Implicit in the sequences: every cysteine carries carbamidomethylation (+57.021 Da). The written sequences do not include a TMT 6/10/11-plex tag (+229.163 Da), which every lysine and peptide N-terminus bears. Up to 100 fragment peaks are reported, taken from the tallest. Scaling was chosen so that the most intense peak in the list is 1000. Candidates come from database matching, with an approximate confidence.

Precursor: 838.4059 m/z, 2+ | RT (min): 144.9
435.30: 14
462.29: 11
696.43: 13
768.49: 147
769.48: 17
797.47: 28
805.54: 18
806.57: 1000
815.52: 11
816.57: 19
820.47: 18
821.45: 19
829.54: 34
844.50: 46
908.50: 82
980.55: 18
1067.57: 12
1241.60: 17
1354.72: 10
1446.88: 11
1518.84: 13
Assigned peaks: y3 435.30, y6 768.49, b2 462.29, b4 696.43, b6 908.50, b9 1241.60, b10 1354.72, parent-H2O²⁺ 829.54, y6 isotope 769.48
Possible identities:
1. TMM(+15.99)SPDGFEIFR, probable, 90%
2. TM(+15.99)MSPDGFEIFR, outside chance, 10%
These differ only in where the modification sits.
Mass error: +1.4 ppm
Share of listed intensity explained: 22%
Cleavages seen: 5 of 11
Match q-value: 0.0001
Protein's organism: Homo sapiens
Order not shown by the fragments: T1-M2, M3-S4, P5-D6, G7-E9, F11-R12

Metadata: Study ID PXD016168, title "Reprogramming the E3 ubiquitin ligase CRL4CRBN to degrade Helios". Organism(s): Homo sapiens. Experimental condition: run type: fraction series; strain: Jurkat; material: cells; health: T-cell acute lymphoblastic leukemia cell line; time: 4 hours; tmt channels: vehicle (DMSO) x3, ALV1 1 µM, ALV2 1 µM; fraction: 19. For digestion, trypsin was used. Acquisition: CID on Orbitrap Fusion Lumos. Fragment tolerance: 0.5 m/z.